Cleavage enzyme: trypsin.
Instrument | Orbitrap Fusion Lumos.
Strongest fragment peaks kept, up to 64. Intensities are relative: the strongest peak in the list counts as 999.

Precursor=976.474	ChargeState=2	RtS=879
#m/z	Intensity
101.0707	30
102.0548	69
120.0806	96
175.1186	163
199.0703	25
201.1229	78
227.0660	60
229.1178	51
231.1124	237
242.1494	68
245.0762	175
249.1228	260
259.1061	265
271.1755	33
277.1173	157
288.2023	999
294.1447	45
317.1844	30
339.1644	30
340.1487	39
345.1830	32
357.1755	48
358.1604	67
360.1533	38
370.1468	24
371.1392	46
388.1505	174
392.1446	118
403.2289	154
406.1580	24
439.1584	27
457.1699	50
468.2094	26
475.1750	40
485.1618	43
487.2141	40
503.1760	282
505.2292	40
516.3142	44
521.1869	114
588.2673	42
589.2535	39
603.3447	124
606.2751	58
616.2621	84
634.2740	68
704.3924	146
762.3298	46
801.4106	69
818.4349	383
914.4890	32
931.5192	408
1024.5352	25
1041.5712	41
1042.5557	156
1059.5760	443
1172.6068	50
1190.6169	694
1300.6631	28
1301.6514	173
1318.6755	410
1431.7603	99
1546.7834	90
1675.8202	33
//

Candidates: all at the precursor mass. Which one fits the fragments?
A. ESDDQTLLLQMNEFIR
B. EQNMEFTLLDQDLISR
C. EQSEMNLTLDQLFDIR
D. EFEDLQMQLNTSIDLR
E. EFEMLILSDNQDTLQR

Selected: D, EFEDLQMQLNTSIDLR.

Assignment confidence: confident, 99%
Fragment assignments: 101.0707 = immonium Q | 102.0548 = a(1) | 120.0806 = immonium F | 175.1186 = y(1) | 201.1229 = internal SI | 227.0660 = internal ED-H2O | 229.1178 = internal DL | 242.1494 = internal LQ | 245.0762 = internal ED | 249.1228 = a(2) | 259.1061 = b(2)-H2O | 271.1755 = y(2)-NH3 | 277.1173 = b(2) | 288.2023 = y(2) | 340.1487 = internal EDL-H2O | 357.1755 = internal DLQ | 358.1604 = internal EDL | 388.1505 = b(3)-H2O | 392.1446 = internal FED | 403.2289 = y(3) | 406.1580 = b(3) | 503.1760 = b(4)-H2O | 505.2292 = internal FEDL | 516.3142 = y(4) | 521.1869 = b(4) | 603.3447 = y(5) | 606.2751 = a(5) | 616.2621 = b(5)-H2O | 634.2740 = b(5) | 704.3924 = y(6) | 762.3298 = b(6) | 801.4106 = y(7)-NH3 | 818.4349 = y(7) | 914.4890 = y(8)-NH3 | 931.5192 = y(8) | 1041.5712 = y(9)-H2O | 1042.5557 = y(9)-NH3 | 1059.5760 = y(9) | 1172.6068 = y(10)-H2O | 1190.6169 = y(10) | 1300.6631 = y(11)-H2O | 1301.6514 = y(11)-NH3 | 1318.6755 = y(11) | 1431.7603 = y(12) | 1546.7834 = y(13) | 1675.8202 = y(14)